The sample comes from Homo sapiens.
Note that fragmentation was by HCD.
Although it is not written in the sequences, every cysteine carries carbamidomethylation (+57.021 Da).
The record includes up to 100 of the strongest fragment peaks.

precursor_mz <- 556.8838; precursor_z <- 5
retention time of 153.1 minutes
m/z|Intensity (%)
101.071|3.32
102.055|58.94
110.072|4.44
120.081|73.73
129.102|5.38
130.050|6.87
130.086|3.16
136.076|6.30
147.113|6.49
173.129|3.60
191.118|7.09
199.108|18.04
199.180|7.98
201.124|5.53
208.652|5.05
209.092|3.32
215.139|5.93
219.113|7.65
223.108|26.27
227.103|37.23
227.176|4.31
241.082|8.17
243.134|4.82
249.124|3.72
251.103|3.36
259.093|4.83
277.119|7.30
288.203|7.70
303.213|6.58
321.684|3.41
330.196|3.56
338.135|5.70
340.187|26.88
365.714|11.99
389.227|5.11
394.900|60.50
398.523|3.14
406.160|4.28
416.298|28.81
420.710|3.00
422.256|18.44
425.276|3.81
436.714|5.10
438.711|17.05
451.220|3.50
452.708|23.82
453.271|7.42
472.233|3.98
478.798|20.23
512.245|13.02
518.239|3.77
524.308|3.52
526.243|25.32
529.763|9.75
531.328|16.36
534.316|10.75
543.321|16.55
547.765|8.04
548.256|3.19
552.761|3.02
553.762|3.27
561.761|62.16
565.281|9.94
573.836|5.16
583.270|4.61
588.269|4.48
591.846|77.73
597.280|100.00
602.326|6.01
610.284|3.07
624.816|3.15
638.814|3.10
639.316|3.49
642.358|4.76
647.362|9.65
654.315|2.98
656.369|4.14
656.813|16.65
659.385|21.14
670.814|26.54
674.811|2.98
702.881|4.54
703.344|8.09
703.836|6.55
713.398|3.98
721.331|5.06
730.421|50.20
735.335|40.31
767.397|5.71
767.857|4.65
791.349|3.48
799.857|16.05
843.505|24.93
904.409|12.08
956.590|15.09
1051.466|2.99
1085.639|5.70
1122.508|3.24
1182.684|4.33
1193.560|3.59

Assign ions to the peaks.
y1: 147.11
y2: 303.21
y3: 416.30
y3++: 208.65
y4: 531.33
y5: 659.39
y5++: 330.20
y6: 730.42
y6++: 365.71
y7: 843.51
y7++: 422.26
y8: 956.59
y8++: 478.80
y9: 1085.64
y9++: 543.32
y10: 1182.68
y10++: 591.85
y10+++: 394.90
y11++: 656.37
b2: 251.10
b8: 904.41
b8++: 452.71
b9++: 526.24
b10: 1122.51
b10++: 561.76
b11: 1193.56
b11++: 597.28
b11+++: 398.52
b12++: 670.81
b13++: 735.34
b14++: 799.86
y1-H2O: 129.10
y1-NH3: 130.09
y5-NH3: 642.36
y5-NH3++: 321.68
y6-NH3: 713.40
y9-H2O++: 534.32
y11-H2O++: 647.36
b10-H2O++: 552.76
b11-H2O++: 588.27
b14-NH3++: 791.35
a2: 223.11
int. FA-CO: 191.12
int. EP-CO: 199.11
int. LL-CO: 199.18
int. EP-H2O: 209.09
int. EL-CO: 215.14
int. FA: 219.11
int. EP: 227.10
int. LL: 227.18
int. EE-H2O: 241.08
int. EL: 243.13
int. FE-CO: 249.12
int. EE: 259.09
int. FE: 277.12
int. PEL: 340.19
int. FEE: 406.16
int. PELL: 453.27
int. PELLA: 524.31
imm. Q: 101.07
imm. E: 102.06
imm. H: 110.07
imm. F: 120.08
imm. Y: 136.08

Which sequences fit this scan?
1) SYM(ox)VRGGHFAAFEEPELLAQDIRK - 99%

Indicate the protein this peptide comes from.
Epoxide hydrolase 1 (EPHX1, P07099), residues 424 to 447.